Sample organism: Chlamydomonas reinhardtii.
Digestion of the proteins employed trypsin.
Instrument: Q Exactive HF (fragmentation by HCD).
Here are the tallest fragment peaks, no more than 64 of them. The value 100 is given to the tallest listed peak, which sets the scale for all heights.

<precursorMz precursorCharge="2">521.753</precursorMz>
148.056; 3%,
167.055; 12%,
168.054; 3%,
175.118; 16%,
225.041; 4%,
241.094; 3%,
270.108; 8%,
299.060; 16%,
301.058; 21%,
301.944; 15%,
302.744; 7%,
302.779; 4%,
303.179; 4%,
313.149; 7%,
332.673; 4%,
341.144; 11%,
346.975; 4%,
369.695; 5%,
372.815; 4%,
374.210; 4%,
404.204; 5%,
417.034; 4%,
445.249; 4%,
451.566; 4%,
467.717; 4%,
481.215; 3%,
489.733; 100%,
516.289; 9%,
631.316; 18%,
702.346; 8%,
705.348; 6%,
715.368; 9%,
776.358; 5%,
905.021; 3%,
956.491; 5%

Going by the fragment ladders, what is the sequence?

The neutral mass of the precursor (m/z 521.753, 2+) is 1041.491 Da.

From the C-terminus, the y series, with water plus one proton (19.018) as its origin:
y1 175.118: +156.100 = R
y2 303.179: +128.061 = Q
y3 374.210: +71.031 = A
y4 445.249: +71.039 = A
y5 516.289: +71.040 = A
y6 631.316: +115.027 = D
y7 702.346: +71.030 = A
Between the last y ion and the whole peptide (MH+): 340.15 = a stretch that the mass alone does not identify

Reading the b ions from the N-terminus, with a proton (1.007) as the start:
b 270.108: +269.101 = a stretch that the mass alone does not identify
b 341.144: +71.036 = A

What the steps support is {269.101}AADAAAQR; they leave the rest open.

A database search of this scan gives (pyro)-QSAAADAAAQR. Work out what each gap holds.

(pyro)-QSA accounts for the 269.101 gap (calc. 269.101).
The peptide's calculated mass is 1041.484 Da.

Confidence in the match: 99%
Fragment matches: y_1 175.118; y_2 303.179; y_3 374.210; y_4 445.249; y_5 516.289; y_6 631.316; y_7 702.346; b_3 270.108; b_4 341.144; a_4 313.149